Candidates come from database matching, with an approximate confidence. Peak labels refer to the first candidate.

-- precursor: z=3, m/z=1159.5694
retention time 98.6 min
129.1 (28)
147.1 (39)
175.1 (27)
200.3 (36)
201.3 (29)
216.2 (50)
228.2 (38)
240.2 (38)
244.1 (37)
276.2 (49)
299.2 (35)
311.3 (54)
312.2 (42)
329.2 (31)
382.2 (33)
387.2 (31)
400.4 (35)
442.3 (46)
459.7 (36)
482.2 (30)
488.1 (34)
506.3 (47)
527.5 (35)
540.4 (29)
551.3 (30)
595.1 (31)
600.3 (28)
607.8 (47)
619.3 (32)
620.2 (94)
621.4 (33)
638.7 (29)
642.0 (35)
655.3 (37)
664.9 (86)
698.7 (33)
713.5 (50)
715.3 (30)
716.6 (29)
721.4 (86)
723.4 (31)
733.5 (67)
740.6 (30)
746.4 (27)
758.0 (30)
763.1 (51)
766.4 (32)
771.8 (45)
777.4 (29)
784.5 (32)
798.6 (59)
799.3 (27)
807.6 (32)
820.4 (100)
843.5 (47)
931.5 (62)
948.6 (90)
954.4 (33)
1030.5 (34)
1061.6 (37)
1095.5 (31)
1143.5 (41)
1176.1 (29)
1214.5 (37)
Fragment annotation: y_1-H2O = 129.1, y_1 = 147.1, y_2 = 276.2, y_4 = 506.3, b_11^2 = 607.8, y_5 = 620.2, b_12^2 = 664.9, b_13^2 = 721.4, y_6 = 733.5, a_6 = 746.4, b_15^2 = 807.6, y_7 = 820.4, y_8 = 948.6, b_9 = 1030.5, y_9 = 1061.6, b_10 = 1143.5, b_11 = 1214.5
Plausible peptides:
#1 VEM[+15.9949]FNHQGALANLTAAINTTTSNIQSLNTEEK, probability 99%
PTMs: oxidation on M3 | Bonds covered: 14 of 31 | Measured neutral mass: 3475.686 Da

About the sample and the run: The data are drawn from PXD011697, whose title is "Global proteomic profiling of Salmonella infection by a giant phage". Conditions of this sample: organism: Salmonella enterica serovar Typhimurium; material: cells; medium: M9CA medium with glucose. The digest was prepared with trypsin. Note that the instrument was Orbitrap Fusion Lumos. The fragment scans are low resolution (about ±0.5 m/z).